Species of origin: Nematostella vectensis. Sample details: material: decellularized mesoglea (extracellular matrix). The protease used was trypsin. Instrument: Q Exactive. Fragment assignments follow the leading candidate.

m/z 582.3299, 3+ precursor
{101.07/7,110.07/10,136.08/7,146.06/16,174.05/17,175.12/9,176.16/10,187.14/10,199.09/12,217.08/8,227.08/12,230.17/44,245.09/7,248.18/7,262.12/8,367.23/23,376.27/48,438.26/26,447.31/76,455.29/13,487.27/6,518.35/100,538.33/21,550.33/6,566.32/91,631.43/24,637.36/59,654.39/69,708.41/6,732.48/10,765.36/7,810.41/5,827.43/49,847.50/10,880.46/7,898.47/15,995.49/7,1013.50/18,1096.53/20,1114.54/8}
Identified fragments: 101.07: imm(Q), 110.07: imm(H), 217.08: internal DT, 230.17: tag ion, 262.12: internal AW(+3.99), 367.23: b1, 376.27: y1, 438.26: b2, 447.31: y2, 518.35: y3, 538.33: a3, 566.32: b3, 631.43: y4, 637.36: b4, 732.48: y5, 810.41: b5-NH3, 827.43: b5, 847.50: y6, 880.46: b6-H2O, 898.47: b6, 995.49: b7-H2O, 1013.50: b7, 1096.53: b8-H2O, 1114.54: b8
Likeliest peptide: (+229.16)-HAQAW(+3.99)ADTLAAK(+229.16)
Match probability: 0.90
PTMs: a TMT 6/10/11-plex tag on the N-terminus, oxidation to kynurenine on W5 and a TMT 6/10/11-plex tag on K12
Precursor mass error: +0.3 ppm
Share of listed intensity explained: 76%
Species: Nematostella vectensis
Observed mass: 1743.968 Da
Order not shown by the fragments: none